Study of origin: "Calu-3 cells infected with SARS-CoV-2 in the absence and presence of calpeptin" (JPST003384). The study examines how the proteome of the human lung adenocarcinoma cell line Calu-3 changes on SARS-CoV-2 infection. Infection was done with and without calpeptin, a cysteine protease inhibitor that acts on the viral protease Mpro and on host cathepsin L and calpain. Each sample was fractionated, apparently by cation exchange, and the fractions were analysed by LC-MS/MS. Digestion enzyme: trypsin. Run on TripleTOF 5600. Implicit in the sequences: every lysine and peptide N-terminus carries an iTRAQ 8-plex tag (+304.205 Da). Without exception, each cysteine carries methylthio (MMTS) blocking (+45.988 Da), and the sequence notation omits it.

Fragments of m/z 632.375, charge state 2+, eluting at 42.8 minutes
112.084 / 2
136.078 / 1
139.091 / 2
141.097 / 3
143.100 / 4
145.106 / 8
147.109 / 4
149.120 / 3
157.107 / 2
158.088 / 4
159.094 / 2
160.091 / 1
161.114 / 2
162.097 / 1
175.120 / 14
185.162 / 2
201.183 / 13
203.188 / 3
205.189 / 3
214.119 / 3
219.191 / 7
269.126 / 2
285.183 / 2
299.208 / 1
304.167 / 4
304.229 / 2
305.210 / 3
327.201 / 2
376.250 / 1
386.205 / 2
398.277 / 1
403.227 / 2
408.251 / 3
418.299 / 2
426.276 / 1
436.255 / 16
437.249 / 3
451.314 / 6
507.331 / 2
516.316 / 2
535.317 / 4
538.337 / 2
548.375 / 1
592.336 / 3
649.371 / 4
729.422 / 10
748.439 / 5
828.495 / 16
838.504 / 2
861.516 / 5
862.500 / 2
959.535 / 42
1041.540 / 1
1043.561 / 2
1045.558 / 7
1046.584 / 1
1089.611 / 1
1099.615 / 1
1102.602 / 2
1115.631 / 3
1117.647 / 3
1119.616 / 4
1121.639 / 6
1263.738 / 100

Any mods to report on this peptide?
The answer is no.

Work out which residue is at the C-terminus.
R, that is, arginine.

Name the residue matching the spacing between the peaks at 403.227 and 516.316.
Spacing 113.089 -> leucine or isoleucine (L/I), residue mass 113.084.

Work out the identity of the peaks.
175.120: y1 +R
304.167: y2 +E
403.227: y3 +V
516.316: y4 +L
729.422: y7 +GGV
828.495: y8 +V
436.255: b1 +M
535.317: b2 +V
592.336: b3 +G
649.371: b4 +G
748.439: b5 +V
861.516: b6 +L
1089.611: b8 +VE
157.107: y1-H2O
386.205: y3-NH3
408.251: a1
507.331: a2
1263.738: precursor
214.119: internal VGG
327.201: internal GGVL

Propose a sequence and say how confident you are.
- MVGGVLVER [99%]

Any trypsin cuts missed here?
No missed cleavages.

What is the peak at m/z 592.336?
You are looking at b3 at m/z 592.336, which corresponds to the first 3 residues (MVG), charge 1+.